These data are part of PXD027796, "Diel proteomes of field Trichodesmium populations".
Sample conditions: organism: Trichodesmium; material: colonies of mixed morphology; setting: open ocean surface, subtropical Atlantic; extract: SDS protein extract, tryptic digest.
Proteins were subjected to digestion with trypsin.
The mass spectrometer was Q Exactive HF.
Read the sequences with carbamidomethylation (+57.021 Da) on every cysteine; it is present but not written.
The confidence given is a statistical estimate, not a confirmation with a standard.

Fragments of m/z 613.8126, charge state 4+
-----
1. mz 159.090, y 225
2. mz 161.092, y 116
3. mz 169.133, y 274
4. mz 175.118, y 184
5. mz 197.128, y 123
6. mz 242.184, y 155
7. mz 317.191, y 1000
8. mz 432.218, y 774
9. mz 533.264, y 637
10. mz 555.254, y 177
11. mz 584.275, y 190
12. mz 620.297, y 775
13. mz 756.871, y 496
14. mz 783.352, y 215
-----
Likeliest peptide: KLPVWGDGSPSREFLYSTDAAR (0.90)
Chemical formula: C110H166N30O34
Monoisotopic mass: 2451.2183 Da
Error: +1.2 ppm
Cleavages seen: 8 of 21
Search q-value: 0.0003
Neutral mass: 2451.221 Da
Marked peaks: 159.090 -> imm W, 169.133 -> int PV-CO, 175.118 -> y1, 197.128 -> int PV, 242.184 -> b2, 317.191 -> y3, 432.218 -> y4, 533.264 -> y5, 555.254 -> int PVWGD, 620.297 -> y6, 756.871 -> y13++, 783.352 -> y7